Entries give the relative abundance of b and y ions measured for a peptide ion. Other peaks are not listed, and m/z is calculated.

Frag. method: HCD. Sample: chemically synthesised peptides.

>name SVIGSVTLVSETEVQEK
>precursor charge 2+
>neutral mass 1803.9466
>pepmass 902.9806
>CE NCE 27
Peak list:
147.1128   4% (y(1))
187.1077   24% (b(2))
276.1554   5% (y(2))
300.1918   10% (b(3))
357.2133   11% (b(4))
404.2140   15% (y(3))
444.2453   7% (b(5))
503.2824   14% (y(4))
543.3137   3% (b(6))
632.3250   6% (y(5))
644.3614   8% (b(7))
733.3727   17% (y(6))
757.4454   5% (b(8))
809.9304   9% (y(15) 2+)
856.5139   3% (b(9))
862.4153   20% (y(7))
949.4473   97% (y(8))
1048.5157   84% (y(9))
1161.5997   37% (y(10))
1262.6475   100% (y(11))
1361.7158   18% (y(12))
1448.7479   14% (y(13))
1505.7693   36% (y(14))
1618.8534   6% (y(15))
//

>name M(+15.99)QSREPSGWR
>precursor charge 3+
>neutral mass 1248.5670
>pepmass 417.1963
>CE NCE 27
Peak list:
175.1190   11% (y(1))
209.6135   1% (y(3) 2+)
260.1208   2% (b(4) 2+)
276.1013   5% (b(2))
301.6559   12% (y(5) 2+)
324.6421   4% (b(5) 2+)
361.1983   7% (y(2))
418.2197   34% (y(3))
444.2278   10% (y(7) 2+)
487.7438   100% (y(8) 2+)
505.2518   26% (y(4))
519.2344   2% (b(4))
551.7731   40% (y(9) 2+)
602.3045   23% (y(5))
648.2770   5% (b(5))
731.3471   4% (y(6))
//

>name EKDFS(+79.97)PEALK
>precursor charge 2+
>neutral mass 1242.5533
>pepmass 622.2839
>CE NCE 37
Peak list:
147.1128   65% (y(1))
258.1448   9% (b(2))
260.1969   33% (y(2))
331.2340   39% (y(3))
373.1718   15% (b(3))
460.2766   6% (y(4))
520.2402   2% (b(4))
557.3293   100% (y(5))
557.7626   5% (y(9) 2+)
724.3277   8% (y(6))
986.4230   11% (y(8))
//

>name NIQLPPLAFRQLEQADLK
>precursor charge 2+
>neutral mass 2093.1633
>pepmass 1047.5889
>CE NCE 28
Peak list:
147.1128   8% (y(1))
228.1343   16% (b(2))
260.1969   37% (y(2))
356.1928   90% (b(3))
375.2238   12% (y(3))
446.2609   4% (y(4))
469.2769   38% (b(4))
566.3297   2% (b(5))
574.3195   9% (y(5))
703.3621   3% (y(6))
813.4541   100% (y(14) 2+)
869.9962   14% (y(15) 2+)
917.9941   15% (b(16) 2+)
934.0255   21% (y(16) 2+)
974.5362   6% (b(17) 2+)
990.5675   4% (y(17) 2+)
1247.6743   3% (y(10))
1318.7114   4% (y(11))
1520.8584   3% (b(13))
1528.8481   8% (y(13))
1625.9010   43% (y(14))
1834.9810   8% (b(16))
//

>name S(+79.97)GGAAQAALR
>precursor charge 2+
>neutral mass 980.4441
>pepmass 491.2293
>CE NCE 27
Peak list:
175.1190   13% (y(1))
225.0271   13% (b(2))
279.6715   4% (y(5) 2+)
282.0486   33% (b(3))
288.2030   9% (y(2))
315.1901   4% (y(6) 2+)
350.7086   5% (y(7) 2+)
353.0857   9% (b(4))
359.2401   19% (y(3))
379.2194   3% (y(8) 2+)
424.1228   4% (b(5))
430.2773   45% (y(4))
558.3358   57% (y(5))
629.3729   85% (y(6))
700.4100   100% (y(7))
757.4315   6% (y(8))
814.4530   7% (y(9))
//

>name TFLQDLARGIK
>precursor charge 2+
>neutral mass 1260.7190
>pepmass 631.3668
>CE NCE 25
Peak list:
147.1128   33% (y(1))
249.1234   76% (b(2))
260.1969   4% (y(2))
317.2183   10% (y(3))
362.2074   25% (b(3))
450.7667   17% (y(8) 2+)
473.3195   9% (y(4))
490.2660   7% (b(4))
501.7720   19% (b(9) 2+)
507.3087   100% (y(9) 2+)
558.3140   4% (b(10) 2+)
580.8430   25% (y(10) 2+)
605.2930   19% (b(5))
657.4406   40% (y(6))
772.4676   48% (y(7))
900.5261   52% (y(8))
945.5153   9% (b(8))
1002.5367   15% (b(9))
1013.6102   47% (y(9))
1115.6207   39% (b(10))
//